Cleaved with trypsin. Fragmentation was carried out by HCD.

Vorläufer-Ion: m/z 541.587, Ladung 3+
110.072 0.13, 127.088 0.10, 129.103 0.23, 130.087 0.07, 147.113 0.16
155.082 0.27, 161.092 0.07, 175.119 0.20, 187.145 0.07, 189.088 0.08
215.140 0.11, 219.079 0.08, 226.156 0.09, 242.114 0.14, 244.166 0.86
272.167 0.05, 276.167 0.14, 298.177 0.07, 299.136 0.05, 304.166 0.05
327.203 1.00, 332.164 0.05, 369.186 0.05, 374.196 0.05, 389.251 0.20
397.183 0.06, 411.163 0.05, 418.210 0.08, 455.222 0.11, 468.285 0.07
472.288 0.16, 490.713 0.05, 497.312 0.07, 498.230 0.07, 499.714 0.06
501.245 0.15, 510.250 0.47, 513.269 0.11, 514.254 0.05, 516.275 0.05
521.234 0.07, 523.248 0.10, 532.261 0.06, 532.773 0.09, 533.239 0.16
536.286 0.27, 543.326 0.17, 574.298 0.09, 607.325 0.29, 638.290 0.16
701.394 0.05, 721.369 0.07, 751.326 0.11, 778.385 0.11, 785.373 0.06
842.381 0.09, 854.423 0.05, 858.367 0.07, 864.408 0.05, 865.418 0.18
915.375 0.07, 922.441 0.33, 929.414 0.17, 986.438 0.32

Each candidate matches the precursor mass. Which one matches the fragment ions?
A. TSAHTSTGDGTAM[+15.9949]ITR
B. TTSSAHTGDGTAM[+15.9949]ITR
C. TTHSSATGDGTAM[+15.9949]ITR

Option A: TSAHTSTGDGTAM[+15.9949]ITR. The b and y ion matches total 11 for A, 8 for B and 8 for C.

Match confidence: secure
Labelled peaks:
ion	m/z
immonium H	110.07
a(2)	161.09
y(1)	175.12
b(2)	189.09
b(3)-H2O	242.11
y(5)-CH4SO++	272.17
y(2)	276.17
y(5)++	304.17
int AM[+15.9949]I	332.16
a(4)	369.19
y(7)-H2O++	374.20
y(3)	389.25
b(4)	397.18
y(4)-CH4SO	472.29
b(5)	498.23
b(11)-H2O++	499.71
y(4)	536.29
y(5)-CH4SO	543.33
y(5)	607.33
y(7)-CH4SO	701.39
b(9)	858.37
b(10)	915.38